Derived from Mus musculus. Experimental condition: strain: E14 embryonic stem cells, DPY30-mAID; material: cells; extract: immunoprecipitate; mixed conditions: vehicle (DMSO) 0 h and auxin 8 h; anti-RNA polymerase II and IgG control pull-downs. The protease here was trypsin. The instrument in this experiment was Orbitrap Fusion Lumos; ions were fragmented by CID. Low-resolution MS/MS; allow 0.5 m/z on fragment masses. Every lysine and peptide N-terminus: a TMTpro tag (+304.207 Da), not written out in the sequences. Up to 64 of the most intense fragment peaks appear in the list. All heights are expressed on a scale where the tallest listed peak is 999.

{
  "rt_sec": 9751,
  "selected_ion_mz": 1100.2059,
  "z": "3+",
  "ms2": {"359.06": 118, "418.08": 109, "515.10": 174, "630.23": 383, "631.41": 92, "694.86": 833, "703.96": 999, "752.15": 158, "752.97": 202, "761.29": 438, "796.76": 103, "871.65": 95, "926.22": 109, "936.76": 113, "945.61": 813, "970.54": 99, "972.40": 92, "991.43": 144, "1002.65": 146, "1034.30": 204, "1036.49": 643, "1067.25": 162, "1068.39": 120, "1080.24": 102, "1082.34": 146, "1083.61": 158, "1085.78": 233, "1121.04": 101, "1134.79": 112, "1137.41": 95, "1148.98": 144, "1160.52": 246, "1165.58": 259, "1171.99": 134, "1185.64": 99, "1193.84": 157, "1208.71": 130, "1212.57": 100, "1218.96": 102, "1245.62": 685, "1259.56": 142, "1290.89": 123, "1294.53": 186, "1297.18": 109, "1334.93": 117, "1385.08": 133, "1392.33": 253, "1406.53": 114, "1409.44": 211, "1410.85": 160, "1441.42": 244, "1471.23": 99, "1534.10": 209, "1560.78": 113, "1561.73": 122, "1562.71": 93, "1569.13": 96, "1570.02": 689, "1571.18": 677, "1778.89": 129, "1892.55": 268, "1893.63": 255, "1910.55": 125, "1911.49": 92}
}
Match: LVIASTLYEDGTLD(-h2o)DGEYNPTDDRPSR (outside chance); LVIASTLYEDGT(-h2o)LDDGEYNPTDDRPSR (outside chance); LVIASTLYEDGTLDD(-h2o)GEYNPTDDRPSR (outside chance); LVIASTLYEDGTLDDGEYNPTD(-h2o)DRPSR (outside chance)
Neutral mass: 3297.596 Da
Annotated peaks (best match): 359.06 y3, 418.08 b1, 515.10 y4, 630.23 y5 or b3, 703.96 y12++, 752.15 y13-H2O++, 761.29 y13++, 926.22 y8-NH3, 945.61 y17++, 1002.65 y18++ or b7, 1067.25 y19++, 1148.98 y20++, 1165.58 b8, 1294.53 b9, 1334.93 y24++ or b22++, 1392.33 b23++, 1406.53 y12, 1409.44 b10, 1441.42 y26++